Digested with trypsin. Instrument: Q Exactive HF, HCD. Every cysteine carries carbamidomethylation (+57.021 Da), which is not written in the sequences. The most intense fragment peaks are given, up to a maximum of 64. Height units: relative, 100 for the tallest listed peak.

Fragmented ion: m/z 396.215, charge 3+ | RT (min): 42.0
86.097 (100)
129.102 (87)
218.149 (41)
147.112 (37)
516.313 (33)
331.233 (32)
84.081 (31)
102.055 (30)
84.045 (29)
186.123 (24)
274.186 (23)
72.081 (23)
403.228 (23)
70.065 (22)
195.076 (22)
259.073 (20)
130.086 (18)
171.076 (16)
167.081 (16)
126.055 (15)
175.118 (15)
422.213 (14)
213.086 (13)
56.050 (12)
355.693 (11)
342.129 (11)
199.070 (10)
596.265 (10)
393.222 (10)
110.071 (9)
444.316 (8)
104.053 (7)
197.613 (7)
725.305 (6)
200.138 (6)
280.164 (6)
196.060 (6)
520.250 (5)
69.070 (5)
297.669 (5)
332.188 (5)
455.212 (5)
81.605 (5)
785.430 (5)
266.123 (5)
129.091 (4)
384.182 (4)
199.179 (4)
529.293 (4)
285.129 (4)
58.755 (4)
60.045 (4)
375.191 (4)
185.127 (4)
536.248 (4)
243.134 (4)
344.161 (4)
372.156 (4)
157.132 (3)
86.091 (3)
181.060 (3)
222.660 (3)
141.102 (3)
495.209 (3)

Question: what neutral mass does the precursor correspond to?
Computed: 1185.623 Da. Method: (m/z − 1.00728) × 3.

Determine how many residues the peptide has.
Its length is 11 residues.

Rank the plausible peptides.
1. ESGKPDEIIAK (confident, 99%)

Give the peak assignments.
60.045	imm(S)
70.065	imm(P)
84.045	imm(E-H2O)
84.081	imm(K-NH3)
86.097	imm(L/I)
102.055	a1
129.102	y1-H2O
130.086	y1-NH3
147.112	y1
199.070	b2-H2O
200.138	y2-H2O
218.149	y2
222.660	y4++
331.233	y3
342.129	int(PDE)
384.182	b4-H2O
393.222	y7++
444.316	y4
455.212	int(PDEI)
529.293	y10++
596.265	b6-H2O
725.305	b7-H2O
785.430	y7

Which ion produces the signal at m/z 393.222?
m/z 393.222 = y7++; the last 7 residues (PDEIIAK), charge 2+.

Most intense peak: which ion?
m/z 86.097 is imm(L/I): the immonium ion of leucine or isoleucine.

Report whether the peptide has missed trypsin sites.
Zero.